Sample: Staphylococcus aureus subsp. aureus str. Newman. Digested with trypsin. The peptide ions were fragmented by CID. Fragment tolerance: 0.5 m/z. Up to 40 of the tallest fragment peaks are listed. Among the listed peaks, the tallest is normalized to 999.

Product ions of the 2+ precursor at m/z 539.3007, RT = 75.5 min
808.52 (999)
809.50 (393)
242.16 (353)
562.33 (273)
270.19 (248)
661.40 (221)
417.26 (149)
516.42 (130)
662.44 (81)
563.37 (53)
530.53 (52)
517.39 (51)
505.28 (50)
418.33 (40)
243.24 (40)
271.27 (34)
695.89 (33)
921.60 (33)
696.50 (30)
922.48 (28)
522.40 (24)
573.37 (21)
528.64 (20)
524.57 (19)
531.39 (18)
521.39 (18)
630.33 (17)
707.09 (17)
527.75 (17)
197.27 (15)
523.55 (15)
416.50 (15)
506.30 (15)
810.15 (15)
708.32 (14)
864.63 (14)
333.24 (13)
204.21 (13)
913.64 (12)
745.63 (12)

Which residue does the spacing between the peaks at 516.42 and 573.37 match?
For a gap of 56.95, the match is glycine (G), with residue mass 57.02.

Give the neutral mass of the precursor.
(m/z − 1.00728) × 2 = 1076.587 Da.

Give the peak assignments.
{"333.24": "y3+", "505.28": "y5+", "562.33": "y6+", "661.40": "y7+", "808.52": "y8+", "921.60": "y9+", "270.19": "b2+", "417.26": "b3+", "516.42": "b4+", "573.37": "b5+", "242.16": "a2+", "530.53": "precursor-H2O++", "418.33": "b3+ M+1", "506.30": "y5+ M+1", "517.39": "b4+ M+1", "563.37": "y6+ M+1", "662.44": "y7+ M+1", "809.50": "y8+ M+1"}

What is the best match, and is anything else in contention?
(+57.02)-VLFVGGDSVK
Assignment confidence: 85%